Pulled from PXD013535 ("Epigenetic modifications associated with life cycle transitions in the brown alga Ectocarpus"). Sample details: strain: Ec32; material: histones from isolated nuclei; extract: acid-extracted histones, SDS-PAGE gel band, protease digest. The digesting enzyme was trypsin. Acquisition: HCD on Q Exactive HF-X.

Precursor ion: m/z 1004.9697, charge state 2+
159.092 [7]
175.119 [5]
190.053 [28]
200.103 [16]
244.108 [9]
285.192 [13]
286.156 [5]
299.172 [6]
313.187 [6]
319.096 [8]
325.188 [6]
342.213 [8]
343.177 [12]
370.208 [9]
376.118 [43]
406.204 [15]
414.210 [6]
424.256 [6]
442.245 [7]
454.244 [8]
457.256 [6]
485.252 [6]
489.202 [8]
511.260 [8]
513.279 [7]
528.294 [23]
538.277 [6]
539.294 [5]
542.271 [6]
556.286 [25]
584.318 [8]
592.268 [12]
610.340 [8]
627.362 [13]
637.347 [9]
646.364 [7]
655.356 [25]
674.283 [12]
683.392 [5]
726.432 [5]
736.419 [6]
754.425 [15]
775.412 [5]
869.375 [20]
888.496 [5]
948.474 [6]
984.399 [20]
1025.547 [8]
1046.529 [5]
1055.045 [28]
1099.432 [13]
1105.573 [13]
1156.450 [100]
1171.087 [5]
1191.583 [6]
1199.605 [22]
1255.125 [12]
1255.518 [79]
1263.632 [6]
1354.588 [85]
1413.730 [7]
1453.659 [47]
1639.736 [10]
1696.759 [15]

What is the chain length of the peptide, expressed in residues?
20 residues in total.

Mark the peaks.
y1 +R 175.119
y4 +GSS 406.204
y6 +GE 592.268
y8 +NY 869.375
y9 +D 984.399
y10 +D 1099.432
y11 +G 1156.450
y12 +V 1255.518
y13 +V 1354.588
y14 +V 1453.659
y15 +W 1639.736
y16 +G 1696.759
b3 +AAG 200.103
b4 +L 313.187
b5 +G 370.208
b6 +W 556.286
b7 +V 655.356
b8 +V 754.425
b11 +VGD 1025.547
b6-18 538.277
b7-18 637.347
b8-18 736.419
a4 285.192
a5 342.213
a6 528.294
a7 627.362
a8 726.432
int. GW 244.108
int. WV 286.156
int. AGLG 299.172
int. GWV 343.177
int. GWVV 442.245
Imm-W 159.092

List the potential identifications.
AAGLGWVVVGDDNYGEGSSR
Probability correct: 99%